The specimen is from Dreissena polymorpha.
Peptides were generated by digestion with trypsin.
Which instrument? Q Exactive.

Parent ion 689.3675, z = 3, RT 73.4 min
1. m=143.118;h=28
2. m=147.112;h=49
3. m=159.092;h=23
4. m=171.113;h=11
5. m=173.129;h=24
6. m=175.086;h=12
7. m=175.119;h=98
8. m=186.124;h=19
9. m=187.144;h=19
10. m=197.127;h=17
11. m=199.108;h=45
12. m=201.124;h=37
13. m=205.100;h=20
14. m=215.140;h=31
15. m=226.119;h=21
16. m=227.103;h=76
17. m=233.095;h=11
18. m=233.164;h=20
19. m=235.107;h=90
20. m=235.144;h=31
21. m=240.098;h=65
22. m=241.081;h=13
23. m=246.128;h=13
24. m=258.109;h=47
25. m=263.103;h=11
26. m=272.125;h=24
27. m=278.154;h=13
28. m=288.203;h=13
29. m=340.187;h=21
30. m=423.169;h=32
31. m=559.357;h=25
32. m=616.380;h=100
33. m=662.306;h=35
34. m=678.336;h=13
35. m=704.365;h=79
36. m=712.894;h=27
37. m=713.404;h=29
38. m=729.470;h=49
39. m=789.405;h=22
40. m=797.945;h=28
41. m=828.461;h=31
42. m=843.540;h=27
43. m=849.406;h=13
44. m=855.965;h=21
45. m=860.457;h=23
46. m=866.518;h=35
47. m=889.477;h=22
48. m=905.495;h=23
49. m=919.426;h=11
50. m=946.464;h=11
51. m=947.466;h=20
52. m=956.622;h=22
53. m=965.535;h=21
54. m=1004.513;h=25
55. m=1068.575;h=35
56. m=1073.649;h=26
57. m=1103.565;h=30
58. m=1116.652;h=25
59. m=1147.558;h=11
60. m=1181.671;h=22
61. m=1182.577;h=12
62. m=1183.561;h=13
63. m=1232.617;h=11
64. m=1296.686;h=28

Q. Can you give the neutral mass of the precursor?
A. That works out to 2065.081 Da: (m/z − 1.00728) × 3.

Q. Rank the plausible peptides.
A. EQVDGIKDLSDHITNLIR [99%]

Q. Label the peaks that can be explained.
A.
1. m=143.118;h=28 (unassigned)
2. m=147.112;h=49 (unassigned)
3. m=159.092;h=23 (unassigned)
4. m=171.113;h=11 (unassigned)
5. m=173.129;h=24 (unassigned)
6. m=175.086;h=12 (unassigned)
7. m=175.119;h=98 (y1+)
8. m=186.124;h=19 (unassigned)
9. m=187.144;h=19 (unassigned)
10. m=197.127;h=17 (unassigned)
11. m=199.108;h=45 (unassigned)
12. m=201.124;h=37 (unassigned)
13. m=205.100;h=20 (unassigned)
14. m=215.140;h=31 (unassigned)
15. m=226.119;h=21 (unassigned)
16. m=227.103;h=76 (unassigned)
17. m=233.095;h=11 (unassigned)
18. m=233.164;h=20 (unassigned)
19. m=235.107;h=90 (unassigned)
20. m=235.144;h=31 (unassigned)
21. m=240.098;h=65 (b2-H2O+)
22. m=241.081;h=13 (b2-NH3+)
23. m=246.128;h=13 (unassigned)
24. m=258.109;h=47 (b2+)
25. m=263.103;h=11 (unassigned)
26. m=272.125;h=24 (VDG internal)
27. m=278.154;h=13 (unassigned)
28. m=288.203;h=13 (y2+)
29. m=340.187;h=21 (unassigned)
30. m=423.169;h=32 (unassigned)
31. m=559.357;h=25 (unassigned)
32. m=616.380;h=100 (y5+)
33. m=662.306;h=35 (unassigned)
34. m=678.336;h=13 (unassigned)
35. m=704.365;h=79 (unassigned)
36. m=712.894;h=27 (y12++)
37. m=713.404;h=29 (unassigned)
38. m=729.470;h=49 (y6+)
39. m=789.405;h=22 (unassigned)
40. m=797.945;h=28 (y14++)
41. m=828.461;h=31 (unassigned)
42. m=843.540;h=27 (unassigned)
43. m=849.406;h=13 (unassigned)
44. m=855.965;h=21 (unassigned)
45. m=860.457;h=23 (unassigned)
46. m=866.518;h=35 (y7+)
47. m=889.477;h=22 (unassigned)
48. m=905.495;h=23 (unassigned)
49. m=919.426;h=11 (unassigned)
50. m=946.464;h=11 (unassigned)
51. m=947.466;h=20 (unassigned)
52. m=956.622;h=22 (unassigned)
53. m=965.535;h=21 (unassigned)
54. m=1004.513;h=25 (unassigned)
55. m=1068.575;h=35 (y9+)
56. m=1073.649;h=26 (unassigned)
57. m=1103.565;h=30 (unassigned)
58. m=1116.652;h=25 (unassigned)
59. m=1147.558;h=11 (unassigned)
60. m=1181.671;h=22 (y10+)
61. m=1182.577;h=12 (b11-H2O+)
62. m=1183.561;h=13 (b11-NH3+)
63. m=1232.617;h=11 (unassigned)
64. m=1296.686;h=28 (y11+)

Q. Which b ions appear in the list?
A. b2.

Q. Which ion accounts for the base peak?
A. m/z 616.380 is y5+: the last 5 residues (TNLIR), charge 1+.